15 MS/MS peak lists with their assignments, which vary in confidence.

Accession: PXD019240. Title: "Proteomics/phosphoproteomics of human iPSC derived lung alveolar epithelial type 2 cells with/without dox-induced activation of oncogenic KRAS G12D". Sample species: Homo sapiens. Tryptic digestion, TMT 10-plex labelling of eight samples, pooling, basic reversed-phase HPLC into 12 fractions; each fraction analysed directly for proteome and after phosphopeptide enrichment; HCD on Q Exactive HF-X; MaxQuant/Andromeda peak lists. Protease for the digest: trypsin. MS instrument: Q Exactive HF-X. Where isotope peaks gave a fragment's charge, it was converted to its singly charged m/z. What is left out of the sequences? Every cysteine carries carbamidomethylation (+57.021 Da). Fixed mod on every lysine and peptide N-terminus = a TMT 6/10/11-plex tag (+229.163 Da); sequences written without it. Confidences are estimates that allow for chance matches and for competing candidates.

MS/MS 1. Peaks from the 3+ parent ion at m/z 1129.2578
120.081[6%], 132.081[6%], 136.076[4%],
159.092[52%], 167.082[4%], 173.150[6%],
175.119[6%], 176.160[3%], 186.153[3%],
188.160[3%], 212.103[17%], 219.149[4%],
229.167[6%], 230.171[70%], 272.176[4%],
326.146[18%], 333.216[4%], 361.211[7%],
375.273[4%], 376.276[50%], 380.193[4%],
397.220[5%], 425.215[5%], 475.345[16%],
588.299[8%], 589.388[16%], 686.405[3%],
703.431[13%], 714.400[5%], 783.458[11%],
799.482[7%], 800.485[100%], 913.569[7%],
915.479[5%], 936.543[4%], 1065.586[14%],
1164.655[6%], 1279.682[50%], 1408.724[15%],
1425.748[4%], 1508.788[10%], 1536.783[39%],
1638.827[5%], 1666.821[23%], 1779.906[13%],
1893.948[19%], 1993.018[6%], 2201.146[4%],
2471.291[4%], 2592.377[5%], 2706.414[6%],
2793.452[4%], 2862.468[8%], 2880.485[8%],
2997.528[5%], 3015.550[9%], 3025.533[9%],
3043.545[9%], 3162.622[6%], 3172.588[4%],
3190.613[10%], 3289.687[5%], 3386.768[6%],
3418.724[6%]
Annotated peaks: 175.12 is y1, 2471.29 is y23, 588.30 is b3, 915.48 is b6, 159.09 is imm W, 230.17 is tag ion
Best match: GWDLVDAVTPGPQPTLEQLEEGGPRPLER
P(correct): 60%
Next best: something else 40%

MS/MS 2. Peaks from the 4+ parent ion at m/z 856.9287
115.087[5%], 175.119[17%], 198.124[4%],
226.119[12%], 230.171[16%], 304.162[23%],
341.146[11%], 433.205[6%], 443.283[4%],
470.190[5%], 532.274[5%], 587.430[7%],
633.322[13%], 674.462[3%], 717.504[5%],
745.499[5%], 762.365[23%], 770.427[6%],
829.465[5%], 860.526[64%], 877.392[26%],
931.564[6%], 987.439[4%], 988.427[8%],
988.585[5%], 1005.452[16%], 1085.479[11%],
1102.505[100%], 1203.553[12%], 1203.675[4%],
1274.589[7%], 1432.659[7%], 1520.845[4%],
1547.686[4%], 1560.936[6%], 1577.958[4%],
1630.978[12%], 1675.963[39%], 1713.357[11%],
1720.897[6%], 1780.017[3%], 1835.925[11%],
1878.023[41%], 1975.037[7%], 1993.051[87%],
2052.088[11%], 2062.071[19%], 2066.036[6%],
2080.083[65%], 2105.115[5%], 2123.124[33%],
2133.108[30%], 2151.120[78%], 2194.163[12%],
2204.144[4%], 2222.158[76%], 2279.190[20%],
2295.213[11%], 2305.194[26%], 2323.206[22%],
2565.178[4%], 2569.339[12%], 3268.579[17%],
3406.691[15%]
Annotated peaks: 175.12 is y1, 304.16 is y2, 433.21 is y3, 532.27 is y4, 633.32 is y5, 762.37 is y6, 877.39 is y7, 1005.45 is y8, 1102.51 is y9, 1203.55 is y10, 1274.59 is y11, 1432.66 is y13, 1547.69 is y14, 2565.18 is y22, 587.43 is b1, 674.46 is b2, 745.50 is b3, 860.53 is b4, 931.56 is b5, 988.59 is b6, 1203.68 is b8, 1560.94 is b9, 1675.96 is b10, 1878.02 is b12, 1993.05 is b13, 2080.08 is b14, 2151.12 is b15, 2222.16 is b16, 2323.21 is b17, 987.44 is y8-H2O, 988.43 is y8-NH3, 1085.48 is y9-NH3, 1975.04 is b13-H2O, 2062.07 is b14-H2O, 2133.11 is b15-H2O, 2204.14 is b16-H2O, 2305.19 is b17-H2O, 717.50 is a3, 2052.09 is a14, 2123.12 is a15, 2194.16 is a16, 2295.21 is a17, 198.12 is int PQ-CO, 226.12 is int PQ, 341.15 is int PQD, 470.19 is int PQDE, 230.17 is tag ion
Best match: KSADAGSQKDSDDSAATPQDETVEER
P(correct): 99%
Elemental formula: C131[13C]12H233N36[15N]3O57; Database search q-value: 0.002; Taxon: Homo sapiens; Order taken from the database: S7-Q8, S11-D12

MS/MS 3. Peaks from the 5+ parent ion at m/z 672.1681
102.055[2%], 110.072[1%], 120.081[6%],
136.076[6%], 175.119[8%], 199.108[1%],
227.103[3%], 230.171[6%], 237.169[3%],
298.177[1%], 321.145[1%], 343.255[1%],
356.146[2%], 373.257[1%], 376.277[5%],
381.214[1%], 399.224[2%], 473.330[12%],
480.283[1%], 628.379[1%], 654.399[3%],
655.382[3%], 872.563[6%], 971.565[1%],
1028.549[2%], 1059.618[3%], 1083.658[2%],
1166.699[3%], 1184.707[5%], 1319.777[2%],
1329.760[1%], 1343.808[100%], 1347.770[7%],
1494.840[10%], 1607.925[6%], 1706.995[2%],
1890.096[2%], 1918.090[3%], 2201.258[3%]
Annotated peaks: 376.28 is y1, 473.33 is y2, 237.17 is y2++, 1028.55 is y7, 343.26 is b1, 872.56 is b4, 1083.66 is b6, 1184.71 is b7, 1347.77 is b8, 1494.84 is b9, 1607.93 is b10, 1707.00 is b11, 1166.70 is b7-H2O, 1329.76 is b8-H2O, 1918.09 is b14-H2O, 1319.78 is a8, 356.15 is int PEE, 102.06 is imm E, 120.08 is imm F, 136.08 is imm Y, 230.17 is tag ion
Best match: LGKDPNTYFIVGTAMVYPEEAEPK
P(correct): 90%
Elemental formula: C146[13C]12H245N30[15N]3O44S; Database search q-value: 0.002; Taxon: Homo sapiens; Order taken from the database: G2-D4, P5-N6, G12-Y17, P18-E22

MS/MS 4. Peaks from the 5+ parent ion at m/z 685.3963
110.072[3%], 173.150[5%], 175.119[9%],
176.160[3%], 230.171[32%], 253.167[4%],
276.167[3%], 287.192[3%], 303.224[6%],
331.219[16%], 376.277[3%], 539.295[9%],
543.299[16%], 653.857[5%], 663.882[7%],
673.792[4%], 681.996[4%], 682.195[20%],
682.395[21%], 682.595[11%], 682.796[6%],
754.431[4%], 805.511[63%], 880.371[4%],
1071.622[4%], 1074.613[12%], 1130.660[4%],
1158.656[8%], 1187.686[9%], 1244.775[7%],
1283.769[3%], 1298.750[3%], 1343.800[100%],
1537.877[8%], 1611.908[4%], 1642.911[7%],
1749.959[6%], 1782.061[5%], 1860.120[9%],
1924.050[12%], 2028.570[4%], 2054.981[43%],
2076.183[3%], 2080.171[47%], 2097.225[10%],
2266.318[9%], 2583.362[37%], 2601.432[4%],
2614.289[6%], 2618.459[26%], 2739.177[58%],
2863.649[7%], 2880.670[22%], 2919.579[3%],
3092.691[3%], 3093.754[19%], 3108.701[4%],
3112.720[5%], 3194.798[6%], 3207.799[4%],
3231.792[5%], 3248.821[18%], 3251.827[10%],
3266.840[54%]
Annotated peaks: 175.12 is y1, 805.51 is y5, 1074.61 is y8, 1343.80 is y10, 1642.91 is y13, 2097.23 is y15, 2880.67 is y21, 331.22 is b1, 543.30 is b3, 1071.62 is b6, 1158.66 is b7, 663.88 is b9++, 2080.17 is b14, 2618.46 is b19, 2863.65 is y21-NH3, 1537.88 is y23-H2O++, 2601.43 is b19-NH3, 303.22 is a1, 1130.66 is a7, 682.00 is parent-NH3^5, 754.43 is int PKPSD, 230.17 is tag ion
Best match: TPDGNKSPAPKPSDLRPGDVSSKR
P(correct): 90%
Elemental formula: C137[13C]16H256N38[15N]4O45; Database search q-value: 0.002; Taxon: Homo sapiens; Order taken from the database: P2-D3, G4-K6, P8-A9, P10-K11, P12-D14, L15-R16, P17-D19, V20-K23

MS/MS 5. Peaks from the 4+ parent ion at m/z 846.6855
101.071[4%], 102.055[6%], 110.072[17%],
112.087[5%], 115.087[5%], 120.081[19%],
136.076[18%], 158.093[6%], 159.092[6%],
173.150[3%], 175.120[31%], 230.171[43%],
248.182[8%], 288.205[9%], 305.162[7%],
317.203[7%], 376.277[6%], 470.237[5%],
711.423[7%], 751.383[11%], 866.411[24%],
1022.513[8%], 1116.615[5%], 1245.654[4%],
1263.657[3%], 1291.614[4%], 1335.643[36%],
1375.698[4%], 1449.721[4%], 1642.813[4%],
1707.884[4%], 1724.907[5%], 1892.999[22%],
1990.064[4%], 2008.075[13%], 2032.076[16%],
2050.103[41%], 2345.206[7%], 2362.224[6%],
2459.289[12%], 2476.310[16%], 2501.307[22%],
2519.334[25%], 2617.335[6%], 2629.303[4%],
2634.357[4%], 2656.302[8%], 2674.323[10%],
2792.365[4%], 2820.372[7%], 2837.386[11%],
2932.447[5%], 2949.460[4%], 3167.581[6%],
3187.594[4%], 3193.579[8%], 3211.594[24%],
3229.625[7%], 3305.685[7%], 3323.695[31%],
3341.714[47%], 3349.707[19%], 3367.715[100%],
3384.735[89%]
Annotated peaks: 175.12 is y1, 711.42 is y5, 1116.62 is y8, 1245.65 is y9, 1724.91 is y13, 1893.00 is y15, 2362.22 is y19, 317.20 is b1, 751.38 is b5, 866.41 is b6, 1022.51 is b7, 1335.64 is b10, 2949.46 is b23, 158.09 is y1-NH3, 305.16 is y2-NH3, 1707.88 is y13-NH3, 2032.08 is y16-NH3, 2345.21 is y19-NH3, 2501.31 is y20-NH3, 1642.81 is b13-NH3, 2656.30 is b21-NH3, 2932.45 is b23-NH3, 470.24 is int DRPT, 102.06 is imm E, 112.09 is imm R-NH3, 120.08 is imm F, 136.08 is imm Y, 230.17 is tag ion
Best match: SFGTEDRPTDRPAPPREEIYEYIIFR
P(correct): 90%
Elemental formula: C150[13C]4H232N39[15N]O46; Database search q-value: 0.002; Taxon: Homo sapiens; Order taken from the database: F2-E5, P8-D10, P12-A13, P14-E17, I19-E21, Y22-I23, I24-F25

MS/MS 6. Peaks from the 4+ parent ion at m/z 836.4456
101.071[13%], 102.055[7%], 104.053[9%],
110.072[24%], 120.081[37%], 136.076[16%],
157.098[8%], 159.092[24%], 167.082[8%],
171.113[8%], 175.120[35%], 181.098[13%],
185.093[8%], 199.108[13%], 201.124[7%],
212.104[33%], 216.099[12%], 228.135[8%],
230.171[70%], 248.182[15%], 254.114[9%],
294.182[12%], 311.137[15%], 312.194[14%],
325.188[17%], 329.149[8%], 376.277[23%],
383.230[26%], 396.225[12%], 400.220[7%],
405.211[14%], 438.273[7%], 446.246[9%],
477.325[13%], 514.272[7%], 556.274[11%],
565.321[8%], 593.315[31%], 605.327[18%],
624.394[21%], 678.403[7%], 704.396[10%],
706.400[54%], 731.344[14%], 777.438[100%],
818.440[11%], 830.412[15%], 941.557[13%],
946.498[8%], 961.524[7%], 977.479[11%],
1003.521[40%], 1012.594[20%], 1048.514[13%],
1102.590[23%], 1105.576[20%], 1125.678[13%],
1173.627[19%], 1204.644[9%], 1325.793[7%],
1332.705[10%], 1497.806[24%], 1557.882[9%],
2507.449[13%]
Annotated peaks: 175.12 is y1, 405.21 is y3, 605.33 is y5, 704.40 is y6, 818.44 is y7, 946.50 is y8, 1003.52 is y9, 1102.59 is y10, 1173.63 is y11, 1497.81 is y14, 446.25 is b2, 593.32 is b3, 706.40 is b4, 777.44 is b5, 961.52 is b7, 1105.58 is b9, 1204.64 is b10, 1332.71 is b11, 565.32 is a3, 678.40 is a4, 157.10 is int GV, 167.08 is int PS-H2O, 171.11 is int AV, 181.10 is int PT-H2O, 185.09 is int PS, 199.11 is int PT, 201.12 is int VT, 212.10 is int PN, 228.14 is int VQ, 294.18 is int PTL-H2O, 312.19 is int PTL, 325.19 is int VQP, 329.15 is int PSSG, 383.23 is int PTLA, 396.23 is int PNIA, 514.27 is int PTLAM, 556.27 is int PSSGVQ, 101.07 is imm Q, 102.06 is imm E, 104.05 is imm M, 120.08 is imm F, 230.17 is tag ion
Best match: ESFLAPSSGVQPTLAMPNIAVGQNVTVTER
P(correct): 99%
Elemental formula: C143[13C]4H241N38[15N]O47S; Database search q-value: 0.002; Taxon: Homo sapiens; Order taken from the database: E1-S2, P6-S7, S8-G9, P12-M16, P17-I19, T26-V27, T28-E29

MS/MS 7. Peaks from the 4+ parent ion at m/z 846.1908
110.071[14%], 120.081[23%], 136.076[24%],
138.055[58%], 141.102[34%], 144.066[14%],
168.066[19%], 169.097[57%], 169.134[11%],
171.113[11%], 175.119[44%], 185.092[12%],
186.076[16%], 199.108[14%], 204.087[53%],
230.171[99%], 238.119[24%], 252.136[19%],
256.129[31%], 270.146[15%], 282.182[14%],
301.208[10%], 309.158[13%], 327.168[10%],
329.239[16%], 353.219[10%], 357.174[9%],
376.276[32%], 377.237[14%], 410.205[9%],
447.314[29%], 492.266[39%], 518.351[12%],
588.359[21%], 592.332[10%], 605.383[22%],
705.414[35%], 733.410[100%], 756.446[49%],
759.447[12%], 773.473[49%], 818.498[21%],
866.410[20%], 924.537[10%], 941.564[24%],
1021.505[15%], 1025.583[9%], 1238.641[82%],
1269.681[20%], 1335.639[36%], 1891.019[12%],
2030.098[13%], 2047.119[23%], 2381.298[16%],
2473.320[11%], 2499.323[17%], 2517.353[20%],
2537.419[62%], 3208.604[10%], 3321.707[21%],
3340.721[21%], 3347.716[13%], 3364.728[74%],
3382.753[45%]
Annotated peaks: 175.12 is y1, 1891.02 is y15, 2047.12 is y16, 866.41 is b6, 1335.64 is b10, 2030.10 is y16-NH3, 2499.32 is y20-NH3, 120.08 is imm F, 136.08 is imm Y, 230.17 is tag ion
Best match: SFGTEDRPTDRPIPPRDEVFEYIIFR
P(correct): 60%
Next best: something else 40%

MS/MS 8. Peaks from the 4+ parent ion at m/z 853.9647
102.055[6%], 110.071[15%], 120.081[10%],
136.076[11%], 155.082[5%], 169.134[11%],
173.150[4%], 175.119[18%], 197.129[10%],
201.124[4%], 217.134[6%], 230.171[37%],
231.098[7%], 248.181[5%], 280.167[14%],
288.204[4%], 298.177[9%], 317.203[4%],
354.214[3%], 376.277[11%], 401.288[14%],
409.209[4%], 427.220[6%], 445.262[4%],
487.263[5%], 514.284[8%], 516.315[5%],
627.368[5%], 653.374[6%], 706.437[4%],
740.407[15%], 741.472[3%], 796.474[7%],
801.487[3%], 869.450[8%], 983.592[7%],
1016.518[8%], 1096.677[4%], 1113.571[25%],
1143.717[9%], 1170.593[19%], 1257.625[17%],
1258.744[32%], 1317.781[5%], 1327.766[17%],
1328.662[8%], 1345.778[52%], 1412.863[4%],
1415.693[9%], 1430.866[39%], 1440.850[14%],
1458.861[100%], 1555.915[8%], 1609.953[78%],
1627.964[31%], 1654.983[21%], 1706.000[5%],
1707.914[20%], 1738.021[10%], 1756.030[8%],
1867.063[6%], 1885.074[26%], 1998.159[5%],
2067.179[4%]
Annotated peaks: 175.12 is y1, 288.20 is y2, 401.29 is y3, 516.32 is y4, 653.37 is y5, 740.41 is y6, 869.45 is y7, 1016.52 is y8, 1113.57 is y9, 1170.59 is y10, 1257.63 is y11, 1328.66 is y12, 1415.69 is y13, 1143.72 is b7, 1258.74 is b8, 1345.78 is b9, 1458.86 is b10, 1555.92 is b11, 1654.98 is b12, 1756.03 is b13, 1885.07 is b14, 1998.16 is b15, 1327.77 is b9-H2O, 1440.85 is b10-H2O, 1738.02 is b13-H2O, 1867.06 is b14-H2O, 2067.18 is b16-H2O, 1317.78 is a9, 1430.87 is a10, 155.08 is int GP, 169.13 is int PV-CO, 197.13 is int PV, 201.12 is int SI, 231.10 is int TE, 280.17 is int SIP-H2O, 298.18 is int SIP, 427.22 is int PVTE, 102.06 is imm E, 110.07 is imm H, 120.08 is imm F, 230.17 is tag ion
Best match: GLGSELKDSIPVTELSASGPFESHDLLR
P(correct): 99%
Elemental formula: C145[13C]8H248N36[15N]2O49; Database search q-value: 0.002; Taxon: Homo sapiens; Order taken from the database: G1-K7

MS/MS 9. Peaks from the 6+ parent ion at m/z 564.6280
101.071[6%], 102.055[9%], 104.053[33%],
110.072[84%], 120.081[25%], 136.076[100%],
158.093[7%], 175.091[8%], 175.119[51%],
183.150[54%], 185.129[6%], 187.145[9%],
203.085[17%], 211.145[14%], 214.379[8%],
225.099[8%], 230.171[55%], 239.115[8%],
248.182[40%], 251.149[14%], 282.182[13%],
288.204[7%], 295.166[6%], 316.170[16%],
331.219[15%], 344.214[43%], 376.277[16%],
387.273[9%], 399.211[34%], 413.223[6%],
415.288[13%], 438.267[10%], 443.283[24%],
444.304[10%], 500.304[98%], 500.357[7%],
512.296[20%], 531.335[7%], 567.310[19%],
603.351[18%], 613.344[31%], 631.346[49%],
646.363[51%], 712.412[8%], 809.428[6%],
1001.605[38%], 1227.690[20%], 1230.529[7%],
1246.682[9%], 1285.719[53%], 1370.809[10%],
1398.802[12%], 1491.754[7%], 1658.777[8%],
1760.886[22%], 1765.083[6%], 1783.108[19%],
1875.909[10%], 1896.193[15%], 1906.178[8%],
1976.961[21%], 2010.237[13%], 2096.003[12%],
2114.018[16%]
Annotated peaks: 175.12 is y1, 399.21 is y3, 512.30 is y4, 613.34 is y5, 712.41 is y6, 1760.89 is y17, 1875.91 is y18, 1976.96 is y19, 2114.02 is y20, 344.21 is b1, 443.28 is b2, 500.30 is b3, 631.35 is b4, 158.09 is y1-NH3, 2096.00 is y20-H2O, 415.29 is a2, 603.35 is a4, 175.09 is int AM-CO, 183.15 is int PI-CO, 185.13 is int IA, 203.09 is int AM, 211.15 is int PI, 225.10 is int SH, 239.12 is int HT, 251.15 is int LH, 282.18 is int PIA, 316.17 is int IAM, 413.22 is int MPIA, 102.06 is imm E, 104.05 is imm M, 110.07 is imm H, 230.17 is tag ion
Best match: NVGMPIAMLLHTDGAHERPGGDATVTISHR
P(correct): 90%
Elemental formula: C141[13C]4H237N44[15N]O44S2; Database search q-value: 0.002; Taxon: Homo sapiens; Order taken from the database: P5-L10, G14-T24, S28-H29

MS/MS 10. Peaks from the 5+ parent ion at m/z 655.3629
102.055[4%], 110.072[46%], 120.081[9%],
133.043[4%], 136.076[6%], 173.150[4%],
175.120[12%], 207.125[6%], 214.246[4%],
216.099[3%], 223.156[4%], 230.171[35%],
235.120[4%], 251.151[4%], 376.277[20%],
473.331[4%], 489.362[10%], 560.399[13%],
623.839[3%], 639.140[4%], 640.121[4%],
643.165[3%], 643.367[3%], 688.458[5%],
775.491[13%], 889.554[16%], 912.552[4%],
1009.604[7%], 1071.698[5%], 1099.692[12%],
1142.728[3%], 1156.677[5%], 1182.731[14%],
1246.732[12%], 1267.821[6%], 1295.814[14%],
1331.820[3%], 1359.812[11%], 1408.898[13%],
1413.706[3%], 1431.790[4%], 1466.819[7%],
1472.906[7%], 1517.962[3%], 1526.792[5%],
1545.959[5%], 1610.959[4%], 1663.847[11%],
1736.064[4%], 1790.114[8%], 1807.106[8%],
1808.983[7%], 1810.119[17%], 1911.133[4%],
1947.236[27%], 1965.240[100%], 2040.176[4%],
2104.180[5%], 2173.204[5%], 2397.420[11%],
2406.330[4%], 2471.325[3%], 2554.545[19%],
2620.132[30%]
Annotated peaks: 376.28 is y1, 489.36 is y2, 560.40 is y3, 688.46 is y4, 775.49 is y5, 912.55 is y6, 1009.60 is y7, 1413.71 is y10, 1526.79 is y11, 1663.85 is y12, 889.55 is b4, 1099.69 is b6, 1246.73 is b7, 1359.81 is b8, 1472.91 is b9, 2104.18 is b14, 1182.73 is b7-CH4SO, 1295.81 is b8-CH4SO, 1408.90 is b9-CH4SO, 1545.96 is b10-CH4SO, 1911.13 is b13-CH4SO, 2040.18 is b14-CH4SO, 1071.70 is a6, 1331.82 is a8, 102.06 is imm E, 110.07 is imm H, 133.04 is imm C(cam), 230.17 is tag ion
Best match: TSNKPLM[Oxidation]IIHHLDECPHSQALK
P(correct): 99%
Elemental formula: C135[13C]12H241N36[15N]3O40S2; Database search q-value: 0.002; Taxon: Homo sapiens; Order taken from the database: T1-K4, P5-L6, D13-E14

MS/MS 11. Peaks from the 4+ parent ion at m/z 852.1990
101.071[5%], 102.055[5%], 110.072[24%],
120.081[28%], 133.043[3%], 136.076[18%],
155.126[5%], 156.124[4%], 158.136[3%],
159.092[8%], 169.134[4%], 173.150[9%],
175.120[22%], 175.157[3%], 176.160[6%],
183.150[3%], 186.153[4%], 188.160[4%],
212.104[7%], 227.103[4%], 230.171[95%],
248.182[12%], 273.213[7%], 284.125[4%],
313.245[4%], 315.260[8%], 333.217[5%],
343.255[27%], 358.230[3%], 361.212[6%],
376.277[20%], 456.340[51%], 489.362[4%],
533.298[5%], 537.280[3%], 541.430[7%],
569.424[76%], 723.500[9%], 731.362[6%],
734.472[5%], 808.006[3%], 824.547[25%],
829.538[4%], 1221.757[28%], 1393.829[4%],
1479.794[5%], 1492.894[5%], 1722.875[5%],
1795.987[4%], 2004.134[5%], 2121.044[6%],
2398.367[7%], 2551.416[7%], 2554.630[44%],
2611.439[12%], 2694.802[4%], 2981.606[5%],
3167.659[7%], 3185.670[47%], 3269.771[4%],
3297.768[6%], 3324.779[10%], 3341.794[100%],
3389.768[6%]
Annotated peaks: 175.12 is y1, 537.28 is y4, 1221.76 is y8, 2611.44 is y19, 361.21 is b1, 533.30 is b3, 2981.61 is y23-CH4SO, 731.36 is b5-CH4SO, 2121.04 is b16-CH4SO, 333.22 is a1, 102.06 is imm E, 120.08 is imm F, 230.17 is tag ion
Best match: MTAM[Oxidation]DNASKNASEMIDKLTLTFNR
P(correct): 70%
Next best: MTAMDNASKNASEM[Oxidation]IDKLTLTFNR 20%
Taxon: Homo sapiens

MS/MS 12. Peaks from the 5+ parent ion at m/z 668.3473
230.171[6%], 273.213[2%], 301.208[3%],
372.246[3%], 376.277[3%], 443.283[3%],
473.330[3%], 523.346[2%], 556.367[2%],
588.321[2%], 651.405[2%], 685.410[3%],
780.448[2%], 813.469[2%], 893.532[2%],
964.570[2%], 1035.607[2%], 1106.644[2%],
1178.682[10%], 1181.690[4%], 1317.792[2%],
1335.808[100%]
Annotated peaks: 376.28 is y1, 473.33 is y2, 588.32 is b4, 230.17 is tag ion
Best match: SEAALDQEQITAAYSVEHNQLEAHPK
P(correct): 60%
Next best: something else 40%

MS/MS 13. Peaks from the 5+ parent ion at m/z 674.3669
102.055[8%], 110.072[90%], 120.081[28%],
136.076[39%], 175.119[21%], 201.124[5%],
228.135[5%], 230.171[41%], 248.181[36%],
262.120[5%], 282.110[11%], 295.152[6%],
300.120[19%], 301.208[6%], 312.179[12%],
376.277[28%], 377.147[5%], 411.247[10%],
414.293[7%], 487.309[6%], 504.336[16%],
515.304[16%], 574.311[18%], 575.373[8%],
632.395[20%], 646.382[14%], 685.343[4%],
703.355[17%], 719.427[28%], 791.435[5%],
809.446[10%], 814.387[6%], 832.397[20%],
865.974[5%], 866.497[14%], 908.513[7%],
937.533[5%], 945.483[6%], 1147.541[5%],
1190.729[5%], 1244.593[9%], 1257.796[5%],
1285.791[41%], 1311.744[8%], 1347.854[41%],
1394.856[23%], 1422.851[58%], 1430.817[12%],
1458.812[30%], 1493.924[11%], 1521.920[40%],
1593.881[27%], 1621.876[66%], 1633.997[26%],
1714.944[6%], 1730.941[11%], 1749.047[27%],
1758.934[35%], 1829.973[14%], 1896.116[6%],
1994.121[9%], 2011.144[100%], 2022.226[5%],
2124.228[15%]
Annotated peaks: 175.12 is y1, 312.18 is y2, 411.25 is y3, 574.31 is y4, 703.36 is y5, 832.40 is y6, 945.48 is y7, 1147.54 is y9, 1244.59 is y10, 515.30 is b3, 1285.79 is b8, 1422.85 is b9, 1521.92 is b10, 1749.05 is b12, 1896.12 is b13, 2011.14 is b14, 2124.23 is b15, 295.15 is y2-NH3, 685.34 is y5-H2O, 814.39 is y6-H2O, 1994.12 is b14-NH3, 487.31 is a3, 1257.80 is a8, 1394.86 is a9, 1493.92 is a10, 201.12 is int IS, 228.14 is int IN, 262.12 is int NF, 282.11 is int PSD-H2O, 300.12 is int PSD, 377.15 is int NFD, 102.06 is imm E, 110.07 is imm H, 120.08 is imm F, 136.08 is imm Y, 230.17 is tag ion
Best match: GLDISNVKHVINFDLPSDIEEYVHR
P(correct): 99%
Elemental formula: C146[13C]8H241N37[15N]2O45; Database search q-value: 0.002; Taxon: Homo sapiens; Order taken from the database: G1-D3, I4-K8, I11-N12, S17-D18

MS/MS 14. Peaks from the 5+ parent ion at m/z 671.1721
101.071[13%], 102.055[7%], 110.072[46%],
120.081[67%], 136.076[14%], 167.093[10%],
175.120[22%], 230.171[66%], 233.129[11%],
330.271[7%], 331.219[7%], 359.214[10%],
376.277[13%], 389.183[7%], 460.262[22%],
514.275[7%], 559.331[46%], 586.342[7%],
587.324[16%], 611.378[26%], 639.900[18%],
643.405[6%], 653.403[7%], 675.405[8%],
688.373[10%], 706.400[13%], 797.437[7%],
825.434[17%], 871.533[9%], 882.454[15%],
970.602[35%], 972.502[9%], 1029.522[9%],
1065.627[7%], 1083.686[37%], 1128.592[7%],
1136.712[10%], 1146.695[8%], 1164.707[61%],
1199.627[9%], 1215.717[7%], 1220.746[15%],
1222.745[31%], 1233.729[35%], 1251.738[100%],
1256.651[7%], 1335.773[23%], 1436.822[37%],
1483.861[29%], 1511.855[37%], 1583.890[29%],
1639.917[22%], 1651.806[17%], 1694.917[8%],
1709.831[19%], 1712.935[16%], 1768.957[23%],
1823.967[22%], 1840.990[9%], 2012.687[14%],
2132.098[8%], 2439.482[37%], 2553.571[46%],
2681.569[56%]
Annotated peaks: 175.12 is y1, 514.28 is y4, 871.53 is y5, 970.60 is y6, 1083.69 is y7, 1220.75 is y8, 1335.77 is y9, 1436.82 is y10, 1583.89 is y11, 1712.94 is y12, 1840.99 is y13, 359.21 is b1, 460.26 is b2, 559.33 is b3, 706.40 is b4, 1164.71 is b6, 1251.74 is b7, 1511.86 is b9, 1639.92 is b10, 1768.96 is b11, 2132.10 is b14, 1694.92 is y12-H2O, 1823.97 is y13-NH3, 1146.70 is b6-H2O, 1233.73 is b7-H2O, 331.22 is a1, 1136.71 is a6, 1483.86 is a9, 389.18 is int PYQ, 101.07 is imm Q, 102.06 is imm E, 110.07 is imm H, 120.08 is imm F, 136.08 is imm Y, 230.17 is tag ion
Best match: ETVFTKSPYQEFTDHLVKTHTR
P(correct): 99%
Elemental formula: C144[13C]12H242N35[15N]3O43; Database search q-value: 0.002; Taxon: Homo sapiens; Order taken from the database: T5-K6, P8-Y9, T19-T21

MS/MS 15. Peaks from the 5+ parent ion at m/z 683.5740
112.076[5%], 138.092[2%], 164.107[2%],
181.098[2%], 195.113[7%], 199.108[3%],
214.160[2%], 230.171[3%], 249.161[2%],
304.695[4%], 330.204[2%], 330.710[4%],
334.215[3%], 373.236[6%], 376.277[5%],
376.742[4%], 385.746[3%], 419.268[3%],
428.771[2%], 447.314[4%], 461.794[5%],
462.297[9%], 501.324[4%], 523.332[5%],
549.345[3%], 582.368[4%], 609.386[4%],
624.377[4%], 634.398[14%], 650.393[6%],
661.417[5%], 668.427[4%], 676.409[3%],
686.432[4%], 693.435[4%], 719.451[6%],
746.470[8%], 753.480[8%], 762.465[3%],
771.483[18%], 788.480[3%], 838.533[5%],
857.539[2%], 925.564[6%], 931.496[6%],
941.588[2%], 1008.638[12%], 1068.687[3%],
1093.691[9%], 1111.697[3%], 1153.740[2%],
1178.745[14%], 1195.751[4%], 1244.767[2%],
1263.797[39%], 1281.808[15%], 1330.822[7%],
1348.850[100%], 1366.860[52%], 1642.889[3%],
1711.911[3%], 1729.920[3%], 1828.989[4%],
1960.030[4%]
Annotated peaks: 376.28 is y1, 447.31 is y2, 931.50 is y6, 501.32 is b3, 1642.89 is b11, 1729.92 is b12, 1828.99 is b13, 1960.03 is b14, 1711.91 is b12-H2O, 230.17 is tag ion
Best match: VATPVDWKDGDSVMVLPTIPEEEAK
P(correct): 90%
Elemental formula: C145[13C]12H252N31[15N]3O47S; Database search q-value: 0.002; Taxon: Homo sapiens; Order taken from the database: V1-T3, P4-D11, V15-I19, P20-E23